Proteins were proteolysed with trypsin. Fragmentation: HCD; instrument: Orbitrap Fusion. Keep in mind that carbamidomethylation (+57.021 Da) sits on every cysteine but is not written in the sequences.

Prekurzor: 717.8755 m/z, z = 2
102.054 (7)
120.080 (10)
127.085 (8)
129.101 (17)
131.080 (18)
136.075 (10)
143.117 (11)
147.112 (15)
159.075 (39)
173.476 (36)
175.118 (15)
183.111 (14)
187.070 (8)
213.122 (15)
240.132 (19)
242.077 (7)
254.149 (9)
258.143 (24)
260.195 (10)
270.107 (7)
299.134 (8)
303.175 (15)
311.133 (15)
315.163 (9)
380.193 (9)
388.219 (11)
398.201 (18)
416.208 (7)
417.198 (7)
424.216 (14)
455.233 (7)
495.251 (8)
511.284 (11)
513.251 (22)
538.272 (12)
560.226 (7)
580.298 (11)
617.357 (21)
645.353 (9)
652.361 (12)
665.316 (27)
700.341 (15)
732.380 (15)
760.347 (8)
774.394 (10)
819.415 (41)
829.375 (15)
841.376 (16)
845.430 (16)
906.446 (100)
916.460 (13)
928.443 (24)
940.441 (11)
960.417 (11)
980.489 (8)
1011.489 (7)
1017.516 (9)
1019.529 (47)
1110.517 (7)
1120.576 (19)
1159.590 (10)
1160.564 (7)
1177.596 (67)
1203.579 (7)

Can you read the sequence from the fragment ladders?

In neutral form, the 2+ precursor at m/z 717.8755 has a mass of 1433.736 Da.

From the C-terminus, the y series, with water plus one proton (19.018) as its origin:
y1 147.112: +128.094 = K
y2 260.195: +113.083 = L/I
y? 617.357: +357.162 = an unread stretch
y? 732.380: +115.023 = D
y? 819.415: +87.035 = S
y? 906.446: +87.031 = S
y? 1019.529: +113.083 = L/I
y? 1120.576: +101.047 = T
y? 1177.596: +57.020 = G
Delta mass, final y ion to intact peptide (MH+): 257.15 = a gap, perhaps E + K, or R + T

Beginning at a proton (1.007), read the b ions from the N-terminus:
b2 159.075: +158.068 = a gap, perhaps A + S, or G + T
b3 258.143: +99.068 = V
b4 315.163: +57.020 = G
b5 416.208: +101.045 = T

The steps fix (158.068 Da)VGTLSSD(357.162 Da)LK, where a mass stands for residues that they leave open. L = Leu or Ile.

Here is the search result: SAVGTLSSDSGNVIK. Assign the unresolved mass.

SA accounts for the 158.068 gap (calc. 158.069).
SGNV accounts for the 357.162 gap (calc. 357.165).
The whole peptide comes to 1433.736 Da, against 1433.736 measured.

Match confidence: 0.99
Marked peaks:
129.101 y1-H2O
131.080 a2
147.112 y1
159.075 b2
240.132 b3-H2O
258.143 b3
260.195 y2
315.163 b4
388.219 a5
398.201 b5-H2O
416.208 b5
511.284 b6-H2O
580.298 y12-H2O^2+
617.357 y6
732.380 y7
819.415 y8
906.446 y9
1019.529 y10
1120.576 y11
1159.590 y12-H2O
1160.564 y12-NH3
1177.596 y12